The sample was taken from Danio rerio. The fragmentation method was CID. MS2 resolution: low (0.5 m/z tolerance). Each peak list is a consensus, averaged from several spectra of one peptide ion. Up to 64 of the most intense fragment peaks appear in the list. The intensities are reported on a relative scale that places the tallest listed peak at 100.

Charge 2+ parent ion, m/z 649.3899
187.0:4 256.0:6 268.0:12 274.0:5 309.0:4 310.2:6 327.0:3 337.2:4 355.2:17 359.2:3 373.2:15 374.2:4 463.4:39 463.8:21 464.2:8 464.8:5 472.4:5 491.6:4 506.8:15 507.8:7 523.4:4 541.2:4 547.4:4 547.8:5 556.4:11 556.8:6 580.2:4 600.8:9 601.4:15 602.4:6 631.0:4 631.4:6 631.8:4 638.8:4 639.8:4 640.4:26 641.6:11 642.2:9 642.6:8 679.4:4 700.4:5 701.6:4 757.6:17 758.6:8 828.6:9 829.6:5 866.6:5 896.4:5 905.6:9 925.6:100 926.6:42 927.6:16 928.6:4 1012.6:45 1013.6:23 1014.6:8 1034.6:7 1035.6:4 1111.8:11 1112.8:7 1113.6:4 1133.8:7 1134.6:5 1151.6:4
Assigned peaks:
- y3, 359.2
- y4, 472.4
- y5, 601.4
- y6, 700.4
- y7, 757.6
- y8, 828.6
- y9, 925.6
- y9++, 463.4
- y10, 1012.6
- y10++, 506.8
- y11, 1111.8
- y11++, 556.4
- b2, 187.0
- b4, 373.2
- b6, 541.2
- b12, 1151.6
- b4-H2O, 355.2
- b6-H2O, 523.4
- b8-H2O, 679.4
- b11-H2O, 1034.6
- b12-H2O, 1133.8
- p-H2O++, 640.4
- b4 13C, 374.2
- y5 13C, 602.4
- y7 13C, 758.6
- y8 13C, 829.6
- y9 13C, 926.6
- y10 13C, 1013.6
- b11-H2O 13C, 1035.6
- y11 13C, 1112.8
Possible identities:
1) VSVSPAGVELLVK [confident]
Modified residues: none; Backbone bonds with an ion: 10 of 12